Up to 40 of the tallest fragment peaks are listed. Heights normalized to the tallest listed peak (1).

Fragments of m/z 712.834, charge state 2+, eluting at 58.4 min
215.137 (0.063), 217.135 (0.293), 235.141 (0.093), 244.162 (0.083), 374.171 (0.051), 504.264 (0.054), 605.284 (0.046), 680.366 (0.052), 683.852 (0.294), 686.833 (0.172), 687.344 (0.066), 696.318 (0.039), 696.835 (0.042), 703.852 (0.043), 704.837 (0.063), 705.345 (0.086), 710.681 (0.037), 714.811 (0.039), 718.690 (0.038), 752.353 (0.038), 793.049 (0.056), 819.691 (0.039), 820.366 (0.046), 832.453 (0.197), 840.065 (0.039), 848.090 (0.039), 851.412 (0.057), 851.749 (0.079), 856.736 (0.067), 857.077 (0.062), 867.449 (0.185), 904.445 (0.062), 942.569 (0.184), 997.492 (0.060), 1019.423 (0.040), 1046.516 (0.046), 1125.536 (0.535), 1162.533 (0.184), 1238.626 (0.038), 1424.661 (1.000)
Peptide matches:
  YVEEWLEVDDK (0.90)
Elemental formula: C65H93N13O23
Theoretical neutral mass: 1423.6507 Da
Intensity explained: 30%
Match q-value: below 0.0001
Protein match: Isoleucine--tRNA ligase (ileS, A0A1N5V1Q6)
Protein positions: 129-139
Organism: Cuniculiplasma divulgatum
Stretches of unproven order: Y1-V2, W5-L6, E7-K11
Assigned peaks:
235.141	a2
374.171	b3-H2O
605.284	y5
904.445	y7
1162.533	y9
1424.661	prec

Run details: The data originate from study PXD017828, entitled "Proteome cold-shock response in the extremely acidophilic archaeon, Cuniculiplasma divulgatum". The biological source of the sample is Cuniculiplasma divulgatum. The study asks how the acidophilic archaeon Cuniculiplasma divulgatum responds to a short cold shock. Triplicate exponential cultures grown at 37 °C were split; one half was placed at 0 °C for 3 h while the other half stayed at 37 °C, and intracellular proteomes were compared by label-free quantification. Cells bead-beaten in ammonium bicarbonate with protease inhibitors; RapiGest denaturation, DTT/iodoacetamide, overnight trypsin digestion; glycophosphorylase B standard spiked; nanoACQUITY UPLC with SYNAPT G2-Si label-free quantification. Sample conditions: strain: S5 (JCM 30642T); material: cells; medium: modified DSMZ medium 88. Cleaved with trypsin.